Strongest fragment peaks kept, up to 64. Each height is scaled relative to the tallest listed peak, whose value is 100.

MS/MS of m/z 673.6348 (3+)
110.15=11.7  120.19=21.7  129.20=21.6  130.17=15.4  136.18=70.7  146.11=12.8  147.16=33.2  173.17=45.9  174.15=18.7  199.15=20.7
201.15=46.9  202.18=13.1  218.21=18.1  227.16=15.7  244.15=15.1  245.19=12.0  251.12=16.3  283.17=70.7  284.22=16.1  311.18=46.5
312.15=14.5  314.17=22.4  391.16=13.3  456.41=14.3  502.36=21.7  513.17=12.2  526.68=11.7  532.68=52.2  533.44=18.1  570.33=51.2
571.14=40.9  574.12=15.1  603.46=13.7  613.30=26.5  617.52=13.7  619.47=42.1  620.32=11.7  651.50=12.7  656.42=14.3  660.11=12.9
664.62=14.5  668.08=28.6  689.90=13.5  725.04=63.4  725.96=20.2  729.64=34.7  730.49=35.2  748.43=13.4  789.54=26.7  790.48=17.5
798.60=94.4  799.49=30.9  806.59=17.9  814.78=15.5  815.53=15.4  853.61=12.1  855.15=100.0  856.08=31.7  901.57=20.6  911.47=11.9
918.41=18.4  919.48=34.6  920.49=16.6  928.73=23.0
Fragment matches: 147.16 = y(1) +K, 218.21 = y(2) +A, 729.64 = y(12)++, 798.60 = y(13)++ +H, 532.68 = y(13)+++, 855.15 = y(14)++ +L, 570.33 = y(14)+++, 928.73 = y(15)++ +F, 619.47 = y(15)+++, 311.18 = b(2) +YF, 725.04 = b(12)++, 806.59 = b(13)++ +Y, 901.57 = b(14)++ +W(+3.99), 129.20 = y(1)-H2O, 283.17 = a(2), 110.15 = immonium H, 120.19 = immonium F, 136.18 = immonium Y
Hits: {"YFLHDDRDDGVDYW(+3.99)AK": "very likely"}
PTMs: oxidation to kynurenine on W14; Chemical formula: C91H123N23O30; Precursor error: +1.0 ppm; Intensity explained: 47%; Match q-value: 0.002; From protein: Bcl-2-associated transcription factor 1 (Bclaf1, Q8K019); Location: 845-860

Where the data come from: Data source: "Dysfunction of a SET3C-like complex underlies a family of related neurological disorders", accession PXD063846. The sample was sourced from Mus musculus. The sample was digested using trypsin. The fragments were produced by HCD. Fragment tolerance: 0.5 m/z.